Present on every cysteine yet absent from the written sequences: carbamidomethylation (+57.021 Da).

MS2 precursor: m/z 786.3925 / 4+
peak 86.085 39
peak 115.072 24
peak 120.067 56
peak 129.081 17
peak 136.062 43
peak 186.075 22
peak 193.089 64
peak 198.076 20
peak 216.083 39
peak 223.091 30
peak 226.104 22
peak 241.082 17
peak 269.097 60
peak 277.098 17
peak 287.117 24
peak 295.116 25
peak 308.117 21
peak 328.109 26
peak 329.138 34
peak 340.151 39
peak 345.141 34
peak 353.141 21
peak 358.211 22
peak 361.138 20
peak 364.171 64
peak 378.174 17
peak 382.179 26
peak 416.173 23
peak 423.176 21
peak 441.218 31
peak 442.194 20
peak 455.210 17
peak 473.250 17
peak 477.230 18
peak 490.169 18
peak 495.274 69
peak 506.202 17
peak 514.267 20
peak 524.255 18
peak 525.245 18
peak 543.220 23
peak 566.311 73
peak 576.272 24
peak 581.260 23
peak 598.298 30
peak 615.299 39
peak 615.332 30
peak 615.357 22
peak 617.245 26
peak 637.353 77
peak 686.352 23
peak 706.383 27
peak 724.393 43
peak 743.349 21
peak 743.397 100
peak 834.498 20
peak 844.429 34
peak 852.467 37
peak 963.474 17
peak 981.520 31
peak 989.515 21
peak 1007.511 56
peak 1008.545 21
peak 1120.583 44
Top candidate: HMLLAASQEAVSYGANTFMIYTGAPQNTR (90%)
Molecular formula: C137H212N38O43S2 | Theoretical neutral mass: 3141.5012 Da | Error: +12.6 ppm | Explained intensity: 25% | Backbone bonds with an ion: 8 of 28 | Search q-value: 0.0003 | Measured neutral mass: 3141.541 Da
Peak assignments:
615.332 → y5
686.352 → y6
844.429 → y8
1120.583 → y10
495.274 → b4
566.311 → b5
637.353 → b6
724.393 → b7
598.298 → y5-NH3
706.383 → b7-H2O
963.474 → b9-H2O
345.141 → internal-SQE

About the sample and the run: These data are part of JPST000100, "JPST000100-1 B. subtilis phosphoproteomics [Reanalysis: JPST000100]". Material from Bacillus subtilis was analysed. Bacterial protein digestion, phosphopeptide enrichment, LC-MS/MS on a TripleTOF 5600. Sample conditions: extract: phosphopeptide enrichment. Digest: trypsin. The spectra were recorded on TripleTOF 5600.